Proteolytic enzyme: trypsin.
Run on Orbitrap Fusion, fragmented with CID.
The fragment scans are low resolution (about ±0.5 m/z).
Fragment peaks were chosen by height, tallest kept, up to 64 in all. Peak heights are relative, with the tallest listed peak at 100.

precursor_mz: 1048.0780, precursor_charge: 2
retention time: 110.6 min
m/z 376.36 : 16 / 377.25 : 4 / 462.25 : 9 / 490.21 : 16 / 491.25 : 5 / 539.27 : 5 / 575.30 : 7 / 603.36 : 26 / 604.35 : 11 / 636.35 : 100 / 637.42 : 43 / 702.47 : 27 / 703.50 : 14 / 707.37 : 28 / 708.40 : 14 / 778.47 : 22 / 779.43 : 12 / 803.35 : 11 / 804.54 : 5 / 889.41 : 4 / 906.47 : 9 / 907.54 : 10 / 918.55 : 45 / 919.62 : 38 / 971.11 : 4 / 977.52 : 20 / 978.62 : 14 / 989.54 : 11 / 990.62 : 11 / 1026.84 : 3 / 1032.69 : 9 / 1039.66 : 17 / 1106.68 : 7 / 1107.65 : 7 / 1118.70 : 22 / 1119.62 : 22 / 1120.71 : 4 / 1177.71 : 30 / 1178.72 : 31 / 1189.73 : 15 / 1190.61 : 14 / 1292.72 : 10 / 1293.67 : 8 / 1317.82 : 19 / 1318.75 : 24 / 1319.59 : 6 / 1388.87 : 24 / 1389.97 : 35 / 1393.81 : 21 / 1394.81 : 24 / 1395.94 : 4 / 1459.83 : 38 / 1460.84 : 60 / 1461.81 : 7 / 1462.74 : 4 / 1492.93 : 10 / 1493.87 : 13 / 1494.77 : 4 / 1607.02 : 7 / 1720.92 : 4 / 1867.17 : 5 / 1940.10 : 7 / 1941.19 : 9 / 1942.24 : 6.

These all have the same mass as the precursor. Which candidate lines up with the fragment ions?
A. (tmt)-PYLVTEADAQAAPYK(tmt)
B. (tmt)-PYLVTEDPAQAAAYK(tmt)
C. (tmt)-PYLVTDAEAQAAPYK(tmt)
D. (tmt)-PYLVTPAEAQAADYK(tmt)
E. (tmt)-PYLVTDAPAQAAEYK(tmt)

C - (tmt)-PYLVTDAEAQAAPYK(tmt). b and y ions that find a matching peak: 19 for A, 9 for B, 23 for C, 10 for D and 13 for E.

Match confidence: confident, 99%
Interpreted peaks: y3 636.35, b6 918.55, y3 isotope 637.42, b12 1459.83, y9 1177.71, y4 707.37, b4 702.47, b3 603.36, b11 1388.87, b8 1118.70, y5 778.47, y11 1393.81, y7 977.52, b10 1317.82, b2 490.21, y1 376.36, b9 1189.73, y4 isotope 708.40, y7 isotope 978.62, b4 isotope 703.50, y5 isotope 779.43, b3 isotope 604.35, b5 or y13 2+ 803.35, b7 989.54, y10 1292.72, y12 1492.93, a2 462.25, y6 906.47, y10 isotope 1293.67, y8 1106.68, a3 575.30, b2 isotope 491.25, y2 539.27, y1 isotope 377.25, y6-NH3 889.41